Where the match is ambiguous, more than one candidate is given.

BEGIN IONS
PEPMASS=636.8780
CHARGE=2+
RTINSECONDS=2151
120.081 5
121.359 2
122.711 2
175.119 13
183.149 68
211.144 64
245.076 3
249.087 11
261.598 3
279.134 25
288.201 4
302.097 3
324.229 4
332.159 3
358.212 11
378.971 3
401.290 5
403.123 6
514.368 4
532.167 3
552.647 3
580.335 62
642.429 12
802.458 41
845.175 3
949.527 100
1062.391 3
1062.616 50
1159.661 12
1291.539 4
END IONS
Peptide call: LPIFC[+57.0215]QLILR (secure, 99%)
Calculated monoisotopic mass: 1271.7424 Da; Precursor error: -0.7 ppm; Bonds covered: 9 of 9; Organism: Homo sapiens
Annotated peaks: {"120.081": "immonium F", "175.119": "y1+", "183.149": "a2+", "211.144": "b2+", "288.201": "y2+", "324.229": "b3+", "358.212": "internal PIF", "401.290": "y3+", "514.368": "y4+", "580.335": "y9++", "642.429": "y5+", "802.458": "y6+", "949.527": "y7+", "1062.616": "y8+", "1159.661": "y9+"}

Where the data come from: This sample is of Homo sapiens origin. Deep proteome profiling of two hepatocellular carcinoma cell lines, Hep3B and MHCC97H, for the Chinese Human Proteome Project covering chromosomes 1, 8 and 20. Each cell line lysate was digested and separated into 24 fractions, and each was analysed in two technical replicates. Sample details: run type: fraction series; strain: MHCC97H; material: cells; health: hepatocellular carcinoma; method: Q Exactive, data-dependent LC-MS/MS; fraction: fraction 24. The peptide ions were fragmented by HCD.